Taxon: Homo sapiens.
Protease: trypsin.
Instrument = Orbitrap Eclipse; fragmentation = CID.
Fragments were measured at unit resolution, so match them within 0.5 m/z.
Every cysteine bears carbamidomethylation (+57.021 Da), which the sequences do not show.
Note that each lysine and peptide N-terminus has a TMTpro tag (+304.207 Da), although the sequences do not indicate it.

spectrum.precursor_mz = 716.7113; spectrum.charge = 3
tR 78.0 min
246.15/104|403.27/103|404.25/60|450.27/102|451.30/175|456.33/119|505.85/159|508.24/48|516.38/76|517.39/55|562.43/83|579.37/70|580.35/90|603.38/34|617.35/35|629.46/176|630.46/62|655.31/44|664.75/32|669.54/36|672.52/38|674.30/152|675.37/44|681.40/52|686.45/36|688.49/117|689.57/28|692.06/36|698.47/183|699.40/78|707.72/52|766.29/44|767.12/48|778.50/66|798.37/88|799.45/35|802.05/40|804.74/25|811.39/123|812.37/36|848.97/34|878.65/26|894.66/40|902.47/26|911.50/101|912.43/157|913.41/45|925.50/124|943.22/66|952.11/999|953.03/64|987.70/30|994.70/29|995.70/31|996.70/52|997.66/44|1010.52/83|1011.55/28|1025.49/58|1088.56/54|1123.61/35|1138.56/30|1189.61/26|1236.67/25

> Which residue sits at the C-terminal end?
Arginine [R].

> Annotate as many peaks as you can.
246.15  y2
617.35  y6
674.30  y7
811.39  y8
912.43  y9
1025.49  y10
1138.56  y11
451.30  y13+++
848.97  y16++
798.37  b4
911.50  b5
1010.52  b6
505.85  b6++
1123.61  b7
562.43  b7++
1236.67  b8
669.54  b9++
802.05  b12++
894.66  b14++
952.11  b15++
987.70  b16++
675.37  y7 M+1
799.45  b4 M+1
812.37  y8 M+1
913.41  y9 M+1
1011.55  b6 M+1

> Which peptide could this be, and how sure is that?
FDCAIVLLTHGANADAR - 99%

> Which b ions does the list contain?
b4, b5, b6, b7, b8, b9, b12, b14, b15 and b16.

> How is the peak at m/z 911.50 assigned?
The peak at m/z 911.50 comes from b5, that is, the first 5 residues (FDCAI), charge 1+.

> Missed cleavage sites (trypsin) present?
No.